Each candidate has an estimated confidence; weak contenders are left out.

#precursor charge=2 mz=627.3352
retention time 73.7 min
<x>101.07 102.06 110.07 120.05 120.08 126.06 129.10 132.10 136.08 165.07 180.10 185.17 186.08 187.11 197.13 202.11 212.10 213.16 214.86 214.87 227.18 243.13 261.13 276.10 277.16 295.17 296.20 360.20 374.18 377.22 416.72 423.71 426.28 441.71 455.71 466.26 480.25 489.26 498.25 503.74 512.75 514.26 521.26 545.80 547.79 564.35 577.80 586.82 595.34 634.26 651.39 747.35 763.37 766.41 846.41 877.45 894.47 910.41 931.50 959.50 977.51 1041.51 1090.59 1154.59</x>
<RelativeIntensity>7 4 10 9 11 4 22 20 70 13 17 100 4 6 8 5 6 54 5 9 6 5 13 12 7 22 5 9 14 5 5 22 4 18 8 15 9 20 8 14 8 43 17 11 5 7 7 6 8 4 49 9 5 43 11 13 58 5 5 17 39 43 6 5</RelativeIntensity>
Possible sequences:
- VLM[Oxidation]QDSRLYL	high
Mods: oxidation on M3
Calculated monoisotopic mass: 1252.6486 Da
Mass error: +5.8 ppm
Matched intensity: 70%
From protein: Cyclin-dependent kinase 1 (CDK1, P06493)
Residues whose order the peaks leave open: none
Peak labels: [(132.10, "y1 +L"), (295.17, "y2 +Y"), (564.35, "y4 +RL"), (651.39, "y5 +S"), (766.41, "y6 +D"), (894.47, "y7 +Q"), (1041.51, "y8 +M[Oxidation]"), (521.26, "y8 2+"), (1154.59, "y9 +L"), (577.80, "y9 2+"), (213.16, "b2 +VL"), (360.20, "b3 +M[Oxidation]"), (846.41, "b7"), (423.71, "b7 2+"), (959.50, "b8 +L"), (480.25, "b8 2+"), (277.16, "y2-H2O"), (877.45, "y7-NH3"), (977.51, "y8-CH4SO"), (489.26, "y8-CH4SO 2+"), (512.75, "y8-NH3 2+"), (1090.59, "y9-CH4SO"), (545.80, "y9-CH4SO 2+"), (296.20, "b3-CH4SO"), (185.17, "a2"), (931.50, "a8"), (595.34, "p-CH4SO 2+"), (261.13, "int. LM[Oxidation]"), (276.10, "int. M[Oxidation]Q"), (101.07, "Imm-Q"), (136.08, "Imm-Y")]

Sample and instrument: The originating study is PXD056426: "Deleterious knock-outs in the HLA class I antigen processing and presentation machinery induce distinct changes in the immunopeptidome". Species sampled: Homo sapiens. Experimental condition: strain: HAP1; material: cultured cells; extract: HLA class I immunopeptides (W6/32 immunoprecipitation). The peptides were analyzed without enzymatic digestion. MS instrument: Q Exactive HF | fragmentation: HCD.